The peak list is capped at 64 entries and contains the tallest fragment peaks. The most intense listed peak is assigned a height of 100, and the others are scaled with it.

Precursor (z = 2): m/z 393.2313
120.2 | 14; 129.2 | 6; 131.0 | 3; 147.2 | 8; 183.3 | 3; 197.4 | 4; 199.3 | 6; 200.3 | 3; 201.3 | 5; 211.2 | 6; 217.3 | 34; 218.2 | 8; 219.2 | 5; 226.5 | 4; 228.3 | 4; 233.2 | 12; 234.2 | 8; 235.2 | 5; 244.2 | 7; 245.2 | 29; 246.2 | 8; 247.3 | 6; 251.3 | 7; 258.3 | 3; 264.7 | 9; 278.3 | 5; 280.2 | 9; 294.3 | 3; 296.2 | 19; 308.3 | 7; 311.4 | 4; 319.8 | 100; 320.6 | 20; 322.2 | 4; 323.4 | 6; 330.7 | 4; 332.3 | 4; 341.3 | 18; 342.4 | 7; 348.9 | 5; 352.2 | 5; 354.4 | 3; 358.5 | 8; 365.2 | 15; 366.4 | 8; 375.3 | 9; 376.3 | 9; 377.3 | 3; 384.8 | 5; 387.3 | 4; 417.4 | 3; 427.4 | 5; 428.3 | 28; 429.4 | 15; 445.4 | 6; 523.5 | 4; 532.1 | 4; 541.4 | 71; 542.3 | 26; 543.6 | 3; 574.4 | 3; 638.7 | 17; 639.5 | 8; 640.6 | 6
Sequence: FPLSPPK
P(correct): 99%
Calculated monoisotopic mass: 784.4483 Da | Backbone bonds with an ion: 6 of 6 | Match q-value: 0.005 | Organism: Homo sapiens | Observed mass: 784.448 Da | Peptide ends: one end was not made by the enzyme | Order not shown by the fragments: none
Fragment assignments:
120.2 | 14 = none; 129.2 | 6 = y1-18; 131.0 | 3 = none; 147.2 | 8 = y1; 183.3 | 3 = none; 197.4 | 4 = none; 199.3 | 6 = none; 200.3 | 3 = none; 201.3 | 5 = none; 211.2 | 6 = none; 217.3 | 34 = a2; 218.2 | 8 = none; 219.2 | 5 = none; 226.5 | 4 = none; 228.3 | 4 = none; 233.2 | 12 = none; 234.2 | 8 = none; 235.2 | 5 = none; 244.2 | 7 = y2; 245.2 | 29 = b2; 246.2 | 8 = none; 247.3 | 6 = none; 251.3 | 7 = none; 258.3 | 3 = none; 264.7 | 9 = none; 278.3 | 5 = none; 280.2 | 9 = none; 294.3 | 3 = none; 296.2 | 19 = none; 308.3 | 7 = none; 311.4 | 4 = none; 319.8 | 100 = y6^2; 320.6 | 20 = none; 322.2 | 4 = none; 323.4 | 6 = none; 330.7 | 4 = none; 332.3 | 4 = none; 341.3 | 18 = y3; 342.4 | 7 = none; 348.9 | 5 = none; 352.2 | 5 = none; 354.4 | 3 = none; 358.5 | 8 = none; 365.2 | 15 = none; 366.4 | 8 = none; 375.3 | 9 = none; 376.3 | 9 = none; 377.3 | 3 = none; 384.8 | 5 = none; 387.3 | 4 = none; 417.4 | 3 = none; 427.4 | 5 = b4-18; 428.3 | 28 = y4; 429.4 | 15 = none; 445.4 | 6 = b4; 523.5 | 4 = none; 532.1 | 4 = none; 541.4 | 71 = y5; 542.3 | 26 = none; 543.6 | 3 = none; 574.4 | 3 = none; 638.7 | 17 = none; 639.5 | 8 = none; 640.6 | 6 = none

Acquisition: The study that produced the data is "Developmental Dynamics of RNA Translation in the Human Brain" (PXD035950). The analysed material came from Homo sapiens. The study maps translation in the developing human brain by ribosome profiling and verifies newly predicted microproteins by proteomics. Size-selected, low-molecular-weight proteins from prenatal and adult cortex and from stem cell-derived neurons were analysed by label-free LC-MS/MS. Experimental condition: material: cerebral cortex; time: prenatal. The protease used was trypsin. MS/MS on LTQ Orbitrap Velos, fragmentation by CID. Fragment tolerance: 0.5 m/z.